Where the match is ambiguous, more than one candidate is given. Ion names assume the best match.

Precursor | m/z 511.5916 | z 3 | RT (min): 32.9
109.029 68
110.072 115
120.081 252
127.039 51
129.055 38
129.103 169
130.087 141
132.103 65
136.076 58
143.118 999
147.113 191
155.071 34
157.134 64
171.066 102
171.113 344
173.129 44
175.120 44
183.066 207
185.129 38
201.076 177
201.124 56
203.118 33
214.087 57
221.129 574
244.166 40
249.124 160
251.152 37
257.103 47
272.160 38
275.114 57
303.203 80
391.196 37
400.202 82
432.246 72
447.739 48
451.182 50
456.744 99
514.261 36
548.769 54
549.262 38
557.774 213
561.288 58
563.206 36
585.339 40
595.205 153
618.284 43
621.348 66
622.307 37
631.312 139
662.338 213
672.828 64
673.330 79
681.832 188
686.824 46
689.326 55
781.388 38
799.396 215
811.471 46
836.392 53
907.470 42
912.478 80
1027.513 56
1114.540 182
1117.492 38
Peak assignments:
147.11	y1
303.20	y3
432.25	y4
561.29	y5
662.34	y6
799.40	y7
400.20	y7^2
912.48	y8
456.74	y8^2
1027.51	y9
514.26	y9^2
1114.54	y10
557.77	y10^2
631.31	y11^2
681.83	y12^2
171.11	b2
272.16	b3
129.10	y1-H2O
130.09	y1-NH3
781.39	y7-H2O
391.20	y7-H2O^2
447.74	y8-H2O^2
548.77	y10-H2O^2
549.26	y10-NH3^2
622.31	y11-H2O^2
672.83	y12-H2O^2
143.12	a2
244.17	a3
173.13	internal VT-CO
201.12	internal VT
221.13	internal TF-CO
249.12	internal TF
251.15	internal LH
451.18	internal TFSD
110.07	immonium H
120.08	immonium F
673.33	y12-H2O^2 M+1
Best match: AVTFSDLHTEEGVK, probability 0.99
Modifications: none | Elemental formula: C67H105N17O24 | Calculated mass: 1531.7518 Da | Mass error: +0.7 ppm | Matched intensity: 75% | Cleavages seen: 11 of 13 | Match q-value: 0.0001 | Neutral mass: 1531.753 Da | Order not shown by the fragments: A1-V2, G12-V13

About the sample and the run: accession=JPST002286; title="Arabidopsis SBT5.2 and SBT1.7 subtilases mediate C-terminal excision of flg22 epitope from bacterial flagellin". Sample details: organism: Arabidopsis thaliana; strain: Columbia; material: submerged culture medium; genotype: wild type; medium: B5 liquid medium with 1% sucrose; extract: Lys-C/trypsin digest. Peptides were generated by digestion with trypsin. The instrument in this experiment was Q Exactive; ions were fragmented by HCD.